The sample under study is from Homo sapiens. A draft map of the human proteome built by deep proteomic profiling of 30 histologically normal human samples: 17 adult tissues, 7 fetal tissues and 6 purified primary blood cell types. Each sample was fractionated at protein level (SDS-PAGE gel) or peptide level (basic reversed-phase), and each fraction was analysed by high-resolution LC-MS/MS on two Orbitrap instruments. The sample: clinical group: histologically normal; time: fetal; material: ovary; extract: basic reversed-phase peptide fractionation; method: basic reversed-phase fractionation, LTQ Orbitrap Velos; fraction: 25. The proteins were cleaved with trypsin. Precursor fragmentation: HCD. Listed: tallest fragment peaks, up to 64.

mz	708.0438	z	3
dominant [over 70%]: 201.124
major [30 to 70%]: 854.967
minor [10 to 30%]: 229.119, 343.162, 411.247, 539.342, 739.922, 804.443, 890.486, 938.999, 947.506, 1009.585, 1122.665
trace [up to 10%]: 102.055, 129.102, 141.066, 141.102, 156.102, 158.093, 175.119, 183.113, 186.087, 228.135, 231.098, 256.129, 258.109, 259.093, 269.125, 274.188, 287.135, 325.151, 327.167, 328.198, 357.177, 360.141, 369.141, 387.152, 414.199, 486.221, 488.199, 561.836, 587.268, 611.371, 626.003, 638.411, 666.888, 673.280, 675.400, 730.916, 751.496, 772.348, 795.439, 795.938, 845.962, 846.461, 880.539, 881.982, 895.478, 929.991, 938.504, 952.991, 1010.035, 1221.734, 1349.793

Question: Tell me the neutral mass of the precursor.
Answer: The neutral mass is 2121.110 Da, from (m/z − 1.00728) × 3.

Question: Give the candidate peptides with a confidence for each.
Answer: DINATEEQVLEEIVKHVR
Est. probability: 0.99

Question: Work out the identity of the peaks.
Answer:
  102.055 E immonium
  158.093 y1-NH3
  175.119 y1
  186.087 int NA
  201.124 a2
  228.135 int IN
  229.119 b2
  231.098 int TE
  258.109 int EQ
  259.093 int EE
  269.125 int NAT-H2O
  274.188 y2
  287.135 int NAT
  325.151 b3-H2O
  343.162 b3
  357.177 int EQV
  360.141 int TEE
  369.141 int EEQ-H2O
  387.152 int EEQ
  411.247 y3
  414.199 b4
  486.221 int EEQV
  488.199 int TEEQ
  539.342 y4
  561.836 y9^2+
  611.371 y10^2+
  638.411 y5
  666.888 y11-NH3^2+
  675.400 y11^2+
  730.916 y12-H2O^2+
  739.922 y12^2+
  751.496 y6
  795.439 y13-H2O^2+
  795.938 y13-H2O^2+ isotope
  804.443 y13^2+
  845.962 y14-H2O^2+
  846.461 y14-NH3^2+
  854.967 y14^2+
  880.539 y7
  890.486 y15^2+
  938.504 y16-H2O^2+
  938.999 y16-NH3^2+
  947.506 y16^2+
  1009.585 y8
  1122.665 y9
  1221.734 y10
  1349.793 y11

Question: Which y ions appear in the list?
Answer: y1, y2, y3, y4, y5, y6, y7, y8, y9, y10, y11, y12, y13, y14, y15 and y16.

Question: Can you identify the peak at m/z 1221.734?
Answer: m/z 1221.734 corresponds to y10, i.e. the last 10 residues (VLEEIVKHVR), charge 1+.